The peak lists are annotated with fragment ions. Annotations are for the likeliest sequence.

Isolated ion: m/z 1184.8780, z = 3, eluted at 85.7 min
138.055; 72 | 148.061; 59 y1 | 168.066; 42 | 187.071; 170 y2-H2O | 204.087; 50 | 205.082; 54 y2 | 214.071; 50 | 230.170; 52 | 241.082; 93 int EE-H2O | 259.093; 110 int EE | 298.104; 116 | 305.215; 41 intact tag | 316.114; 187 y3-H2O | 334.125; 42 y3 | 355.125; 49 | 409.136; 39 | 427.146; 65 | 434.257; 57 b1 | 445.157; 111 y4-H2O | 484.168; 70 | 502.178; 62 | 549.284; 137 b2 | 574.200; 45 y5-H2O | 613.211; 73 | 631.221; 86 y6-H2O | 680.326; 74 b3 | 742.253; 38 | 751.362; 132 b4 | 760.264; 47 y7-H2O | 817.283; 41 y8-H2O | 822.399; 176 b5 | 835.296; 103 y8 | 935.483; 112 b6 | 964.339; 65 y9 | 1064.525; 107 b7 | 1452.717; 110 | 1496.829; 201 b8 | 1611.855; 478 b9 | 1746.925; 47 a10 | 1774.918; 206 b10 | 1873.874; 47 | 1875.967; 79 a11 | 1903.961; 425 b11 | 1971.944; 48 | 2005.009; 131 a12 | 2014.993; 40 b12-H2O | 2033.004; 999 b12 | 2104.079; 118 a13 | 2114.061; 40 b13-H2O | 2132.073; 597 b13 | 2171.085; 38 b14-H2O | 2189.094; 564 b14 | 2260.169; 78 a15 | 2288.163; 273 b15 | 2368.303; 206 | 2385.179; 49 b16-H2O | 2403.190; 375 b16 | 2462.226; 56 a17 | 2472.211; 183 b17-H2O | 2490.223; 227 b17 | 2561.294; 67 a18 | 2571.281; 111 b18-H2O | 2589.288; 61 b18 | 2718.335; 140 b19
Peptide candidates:
* (+304.21)-EDMAALEK(+304.21)DYEEVGVDSVEGEGEEEGE, 99%
Mods: a TMTpro tag on the N-terminus and a TMTpro tag on K8
Chemical formula: C136[13C]14H232N30[15N]4O62S
Theoretical neutral mass: 3551.6118 Da
Precursor error: +0.1 ppm
Order taken from the database: G20-E24

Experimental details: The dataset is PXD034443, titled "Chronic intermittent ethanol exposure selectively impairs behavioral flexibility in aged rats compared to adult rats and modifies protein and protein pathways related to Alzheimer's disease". The sample analysed here came from Rattus norvegicus. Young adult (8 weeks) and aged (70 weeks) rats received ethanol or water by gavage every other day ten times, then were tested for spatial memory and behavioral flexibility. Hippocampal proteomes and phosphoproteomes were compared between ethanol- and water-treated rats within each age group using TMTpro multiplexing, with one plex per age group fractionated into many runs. Enzymatic digestion was performed using trypsin. Run on Q Exactive HF.